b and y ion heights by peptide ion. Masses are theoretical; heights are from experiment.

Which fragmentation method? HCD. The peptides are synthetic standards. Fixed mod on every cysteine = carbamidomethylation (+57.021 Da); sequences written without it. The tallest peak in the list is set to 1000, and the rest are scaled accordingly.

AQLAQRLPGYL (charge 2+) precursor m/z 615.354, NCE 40
• m/z: 917.520 y: 1000 annotation: y8
• m/z: 200.103 y: 910 annotation: b2
• m/z: 668.384 y: 570 annotation: b6
• m/z: 449.239 y: 450 annotation: y4
• m/z: 846.483 y: 370 annotation: y7
• m/z: 781.468 y: 320 annotation: b7
• m/z: 313.187 y: 290 annotation: b3
• m/z: 295.165 y: 270 annotation: y2
• m/z: 132.102 y: 260 annotation: y1
• m/z: 935.542 y: 250 annotation: b9
• m/z: 718.425 y: 200 annotation: y6
• m/z: 1030.604 y: 150 annotation: y9
• m/z: 384.224 y: 120 annotation: b4
• m/z: 1098.605 y: 60 annotation: b10
• m/z: 562.324 y: 50 annotation: y5
• m/z: 334.696 y: 40 annotation: b6²⁺
• m/z: 352.187 y: 40 annotation: y3
• m/z: 512.283 y: 40 annotation: b5
• m/z: 459.264 y: 20 annotation: y8²⁺
• m/z: 1158.663 y: 20 annotation: y10

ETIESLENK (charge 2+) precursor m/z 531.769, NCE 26
• m/z: 590.314 y: 1000 annotation: y5
• m/z: 719.357 y: 940 annotation: y6
• m/z: 832.441 y: 400 annotation: y7
• m/z: 261.156 y: 240 annotation: y2
• m/z: 503.282 y: 220 annotation: y4
• m/z: 390.198 y: 200 annotation: y3
• m/z: 416.724 y: 170 annotation: y7²⁺
• m/z: 231.098 y: 160 annotation: b2
• m/z: 147.113 y: 50 annotation: y1
• m/z: 344.182 y: 30 annotation: b3
• m/z: 933.489 y: 30 annotation: y8
• m/z: 360.182 y: 20 annotation: y6²⁺
• m/z: 467.248 y: 20 annotation: y8²⁺
• m/z: 473.224 y: 20 annotation: b4

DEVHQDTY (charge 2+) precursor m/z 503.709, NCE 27
• m/z: 182.081 y: 1000 annotation: y1
• m/z: 825.337 y: 630 annotation: b7
• m/z: 724.290 y: 450 annotation: b6
• m/z: 245.077 y: 310 annotation: b2
• m/z: 283.129 y: 160 annotation: y2
• m/z: 481.204 y: 160 annotation: b4
• m/z: 762.342 y: 160 annotation: y6
• m/z: 413.172 y: 150 annotation: b7²⁺
• m/z: 609.263 y: 120 annotation: b5
• m/z: 663.273 y: 90 annotation: y5
• m/z: 362.648 y: 60 annotation: b6²⁺
• m/z: 526.214 y: 30 annotation: y4
• m/z: 344.145 y: 20 annotation: b3

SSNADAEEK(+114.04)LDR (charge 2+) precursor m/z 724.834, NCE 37
• m/z: 1089.517 y: 1000 annotation: y8
• m/z: 974.490 y: 980 annotation: y7
• m/z: 903.453 y: 570 annotation: y6
• m/z: 175.119 y: 510 annotation: y1
• m/z: 774.410 y: 510 annotation: y5
• m/z: 1160.554 y: 430 annotation: y9
• m/z: 645.368 y: 330 annotation: y4
• m/z: 290.146 y: 210 annotation: y2
• m/z: 403.230 y: 190 annotation: y3
• m/z: 289.114 y: 180 annotation: b3
• m/z: 175.071 y: 140 annotation: b2
• m/z: 1274.597 y: 120 annotation: y10
• m/z: 360.151 y: 100 annotation: b4
• m/z: 475.178 y: 50 annotation: b5
• m/z: 487.749 y: 40 annotation: y7²⁺
• m/z: 545.262 y: 20 annotation: y8²⁺
• m/z: 546.215 y: 20 annotation: b6

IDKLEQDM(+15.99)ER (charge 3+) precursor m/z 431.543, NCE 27
• m/z: 590.269 y: 1000 annotation: y9²⁺
• m/z: 532.756 y: 210 annotation: y8²⁺
• m/z: 936.409 y: 190 annotation: y7
• m/z: 823.325 y: 180 annotation: y6
• m/z: 566.224 y: 120 annotation: y4
• m/z: 694.282 y: 100 annotation: y5
• m/z: 357.213 y: 90 annotation: b3
• m/z: 451.197 y: 80 annotation: y3
• m/z: 175.119 y: 40 annotation: y1
• m/z: 229.118 y: 30 annotation: b2
• m/z: 304.162 y: 30 annotation: y2
• m/z: 599.340 y: 20 annotation: b5
• m/z: 468.708 y: 10 annotation: y7²⁺

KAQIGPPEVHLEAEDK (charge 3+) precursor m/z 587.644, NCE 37
• m/z: 110.071 y: 1000 annotation: H immonium
• m/z: 262.140 y: 939 annotation: y2
• m/z: 704.346 y: 727 annotation: y6
• m/z: 632.314 y: 697 annotation: y11²⁺
• m/z: 841.405 y: 651 annotation: y7
• m/z: 1166.569 y: 606 annotation: y10
• m/z: 147.113 y: 530 annotation: y1
• m/z: 498.303 y: 500 annotation: b5
• m/z: 591.262 y: 485 annotation: y5
• m/z: 462.219 y: 470 annotation: y4
• m/z: 421.206 y: 439 annotation: y7²⁺
• m/z: 920.520 y: 409 annotation: b9
• m/z: 821.452 y: 379 annotation: b8
• m/z: 583.788 y: 364 annotation: y10²⁺
• m/z: 660.825 y: 348 annotation: y12²⁺
• m/z: 529.293 y: 288 annotation: b10²⁺
• m/z: 328.198 y: 258 annotation: b3
• m/z: 940.473 y: 242 annotation: y8
• m/z: 441.282 y: 227 annotation: b4
• m/z: 200.139 y: 212 annotation: b2
• m/z: 1320.643 y: 212 annotation: y12
• m/z: 470.740 y: 151 annotation: y8²⁺
• m/z: 650.356 y: 151 annotation: b12²⁺
• m/z: 1069.516 y: 136 annotation: y9
• m/z: 1263.622 y: 136 annotation: y11
• m/z: 298.182 y: 106 annotation: b6²⁺
• m/z: 391.182 y: 106 annotation: y3
• m/z: 595.356 y: 106 annotation: b6
• m/z: 685.875 y: 76 annotation: b13²⁺
• m/z: 249.655 y: 61 annotation: b5²⁺
• m/z: 585.835 y: 61 annotation: b11²⁺
• m/z: 717.367 y: 45 annotation: y13²⁺
• m/z: 750.396 y: 45 annotation: b14²⁺
• m/z: 1057.579 y: 45 annotation: b10
• m/z: 1433.727 y: 45 annotation: y13
• m/z: 346.708 y: 30 annotation: b7²⁺
• m/z: 535.262 y: 15 annotation: y9²⁺
• m/z: 807.910 y: 15 annotation: b15²⁺

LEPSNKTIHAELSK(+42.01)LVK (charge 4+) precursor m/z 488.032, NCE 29
• m/z: 569.665 y: 1000 annotation: y15³⁺
• m/z: 243.134 y: 210 annotation: b2
• m/z: 805.467 y: 210 annotation: y14²⁺
• m/z: 929.567 y: 110 annotation: y8
• m/z: 147.113 y: 100 annotation: y1
• m/z: 533.816 y: 90 annotation: y9²⁺
• m/z: 729.487 y: 70 annotation: y6
• m/z: 761.951 y: 70 annotation: y13²⁺
• m/z: 858.529 y: 60 annotation: y7
• m/z: 546.296 y: 50 annotation: b10²⁺
• m/z: 616.403 y: 50 annotation: y5
• m/z: 246.181 y: 40 annotation: y2
• m/z: 537.314 y: 40 annotation: y14³⁺
• m/z: 640.882 y: 40 annotation: y11²⁺
• m/z: 704.930 y: 30 annotation: y12²⁺
• m/z: 1066.625 y: 20 annotation: y9
• m/z: 359.265 y: 10 annotation: y3
• m/z: 427.219 y: 10 annotation: b4

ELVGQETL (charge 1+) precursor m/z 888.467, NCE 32
• m/z: 243.134 y: 1000 annotation: b2
• m/z: 342.202 y: 230 annotation: b3
• m/z: 233.150 y: 220 annotation: y2
• m/z: 656.325 y: 210 annotation: b6
• m/z: 527.282 y: 180 annotation: b5
• m/z: 362.192 y: 160 annotation: y3
• m/z: 399.224 y: 120 annotation: b4
• m/z: 646.341 y: 120 annotation: y6
• m/z: 132.102 y: 110 annotation: y1
• m/z: 547.272 y: 80 annotation: y5
• m/z: 757.373 y: 50 annotation: b7
• m/z: 490.251 y: 40 annotation: y4

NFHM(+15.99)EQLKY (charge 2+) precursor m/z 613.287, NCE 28
• m/z: 916.398 y: 1000 annotation: b7
• m/z: 310.176 y: 780 annotation: y2
• m/z: 182.081 y: 768 annotation: y1
• m/z: 803.314 y: 744 annotation: b6
• m/z: 482.731 y: 622 annotation: y7²⁺
• m/z: 964.456 y: 439 annotation: y7
• m/z: 399.178 y: 415 annotation: b3
• m/z: 556.266 y: 305 annotation: y8²⁺
• m/z: 827.397 y: 268 annotation: y6
• m/z: 675.255 y: 219 annotation: b5
• m/z: 402.161 y: 183 annotation: b6²⁺
• m/z: 546.213 y: 183 annotation: b4